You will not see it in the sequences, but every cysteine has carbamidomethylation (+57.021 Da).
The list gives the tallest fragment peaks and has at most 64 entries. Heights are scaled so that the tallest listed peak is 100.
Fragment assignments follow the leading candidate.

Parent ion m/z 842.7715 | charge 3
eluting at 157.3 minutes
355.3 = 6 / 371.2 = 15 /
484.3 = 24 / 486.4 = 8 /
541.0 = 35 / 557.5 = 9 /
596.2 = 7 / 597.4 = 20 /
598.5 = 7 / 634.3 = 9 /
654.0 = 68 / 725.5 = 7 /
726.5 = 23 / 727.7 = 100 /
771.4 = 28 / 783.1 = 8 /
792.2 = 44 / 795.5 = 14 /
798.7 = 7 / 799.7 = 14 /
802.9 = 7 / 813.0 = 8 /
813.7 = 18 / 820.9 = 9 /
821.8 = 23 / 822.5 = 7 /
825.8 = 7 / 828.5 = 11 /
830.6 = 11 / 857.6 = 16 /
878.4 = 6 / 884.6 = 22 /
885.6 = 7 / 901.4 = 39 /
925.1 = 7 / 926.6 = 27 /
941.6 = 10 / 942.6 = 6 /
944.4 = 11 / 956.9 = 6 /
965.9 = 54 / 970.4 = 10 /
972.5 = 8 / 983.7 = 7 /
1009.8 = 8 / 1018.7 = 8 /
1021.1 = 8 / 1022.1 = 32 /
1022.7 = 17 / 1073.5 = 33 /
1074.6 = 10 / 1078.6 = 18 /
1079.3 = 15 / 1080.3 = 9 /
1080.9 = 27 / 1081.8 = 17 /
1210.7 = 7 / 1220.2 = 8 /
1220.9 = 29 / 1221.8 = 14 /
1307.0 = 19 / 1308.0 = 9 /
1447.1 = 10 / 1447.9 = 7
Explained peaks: 355.3 is y3-H2O, 371.2 is b3, 484.3 is b4, 486.4 is y4, 541.0 is y10(2+), 557.5 is y5, 597.4 is b5, 598.5 is b5 M+1, 654.0 is y12(2+), 726.5 is b6, 727.7 is y13(2+), 771.4 is y7, 783.1 is y14-H2O(2+), 792.2 is y14(2+), 795.5 is b7-H2O, 813.0 is b14-H2O(2+), 857.6 is y15(2+), 878.4 is b15(2+), 884.6 is y8, 885.6 is y8 M+1, 901.4 is y16(2+), 926.6 is b8-H2O, 944.4 is b8, 965.9 is y17(2+), 983.7 is y9, 1021.1 is b18(2+), 1022.1 is y18(2+), 1073.5 is b9, 1074.6 is b9 M+1, 1078.6 is y19(2+), 1080.9 is y10, 1081.8 is y10 M+1, 1220.9 is b10, 1221.8 is b10 M+1, 1307.0 is y12, 1308.0 is y12 M+1
ID: [+43.0058]-DLVILESMEFPEPVIDVAIEPK - 85%
Mods: carbamylation on the N-terminus | Formula: C115H184N24O37S | Calculated monoisotopic mass: 2525.2975 Da | Explained intensity: 75% | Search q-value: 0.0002 | Protein match: Elongation factor G (fusA, P80868) | Measured neutral mass: 2525.293 Da | Stretches of unproven order: D1-V3, P11-E12, D16-V17, I19-K22

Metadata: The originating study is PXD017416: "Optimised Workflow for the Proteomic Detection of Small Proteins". Sample source (organism): Bacillus subtilis subsp. subtilis str. 168. Conditions of this sample: strain: 168 trp+; material: cells; extract: Lys-C digest; method: LTQ Orbitrap Elite, CID. Ion dissociation was performed by CID. Fragment tolerance: 0.5 m/z.